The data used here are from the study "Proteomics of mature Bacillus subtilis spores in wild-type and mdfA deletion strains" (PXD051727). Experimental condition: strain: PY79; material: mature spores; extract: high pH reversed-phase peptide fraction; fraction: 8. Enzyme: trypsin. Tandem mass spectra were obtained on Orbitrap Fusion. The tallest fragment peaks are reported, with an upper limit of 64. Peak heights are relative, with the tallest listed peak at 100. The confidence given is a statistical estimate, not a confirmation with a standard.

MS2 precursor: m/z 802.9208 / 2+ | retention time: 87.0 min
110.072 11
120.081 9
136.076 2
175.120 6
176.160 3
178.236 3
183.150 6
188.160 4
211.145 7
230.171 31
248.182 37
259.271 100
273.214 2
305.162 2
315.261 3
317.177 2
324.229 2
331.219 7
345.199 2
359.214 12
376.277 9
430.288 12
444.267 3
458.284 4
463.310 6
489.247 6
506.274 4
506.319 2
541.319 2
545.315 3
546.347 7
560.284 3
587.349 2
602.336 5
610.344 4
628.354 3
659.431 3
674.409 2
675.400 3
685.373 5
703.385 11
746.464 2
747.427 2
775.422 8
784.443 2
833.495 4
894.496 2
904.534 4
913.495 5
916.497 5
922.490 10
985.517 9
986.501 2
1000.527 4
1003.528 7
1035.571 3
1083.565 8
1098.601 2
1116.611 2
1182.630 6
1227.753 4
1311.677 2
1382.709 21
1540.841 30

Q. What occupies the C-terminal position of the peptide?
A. That is arginine (R).

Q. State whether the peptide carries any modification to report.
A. Yes, as follows: a TMT 6/10/11-plex tag on the N-terminus and oxidation on M3.

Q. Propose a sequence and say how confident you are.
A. [+229.1629]-EVM[+15.9949]SFFLPSFR
Conf.: 0.99

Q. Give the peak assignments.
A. 175.120 [y1], 506.274 [y4], 913.495 [y7], 1000.527 [y8], 359.214 [b1], 458.284 [b2], 305.162 [y2-NH3], 489.247 [y4-NH3], 602.336 [y5-NH3], 1083.565 [y9-CH4SO], 1182.630 [y10-CH4SO], 541.319 [b3-CH4SO], 628.354 [b4-CH4SO], 775.422 [b5-CH4SO], 922.490 [b6-CH4SO], 1035.571 [b7-CH4SO], 331.219 [a1], 430.288 [a2], 120.081 [immonium F], 230.171 [intact tag]
Probably mixed in: [+229.1629]-DVTGTVNSIPLIASSIM[+15.9949]SK[+229.1629], charge 3, m/z 803.12; its peaks: 376.277 [y1], 444.267 [b2], 463.310 [y2], 545.315 [b3], 610.344 [y3], 703.385 [b5], 916.497 [b7], 1003.528 [b8], 1116.611 [b9]